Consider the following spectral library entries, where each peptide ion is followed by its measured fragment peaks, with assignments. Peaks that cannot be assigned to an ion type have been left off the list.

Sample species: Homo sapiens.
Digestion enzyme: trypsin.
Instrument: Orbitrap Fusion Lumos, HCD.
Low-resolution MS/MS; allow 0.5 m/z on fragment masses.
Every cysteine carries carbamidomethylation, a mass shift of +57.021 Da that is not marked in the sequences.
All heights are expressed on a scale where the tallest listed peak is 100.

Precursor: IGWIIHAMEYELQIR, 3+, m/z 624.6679
(159.08, 94) [immonium W] (171.17, 53) [b2] (175.07, 27) [y1] (357.21, 41) [b3]
(416.41, 30) [y3] (470.22, 19) [b4] (529.32, 59) [y4] (530.30, 25) [y4 iso1]
(645.57, 69) [y10^2] (658.50, 33) [y5] (702.12, 32) [y11^2] (821.47, 42) [y6]
(822.54, 26) [y6 iso1] (851.79, 29) [y13^2] (880.26, 100) [y14^2] (950.62, 27) [y7]
(951.54, 21) [y7 iso1] (1081.57, 40) [y8] (1152.65, 79) [y9] (1289.67, 42) [y10]
(1290.72, 42) [y10 iso1]
Conf.: confident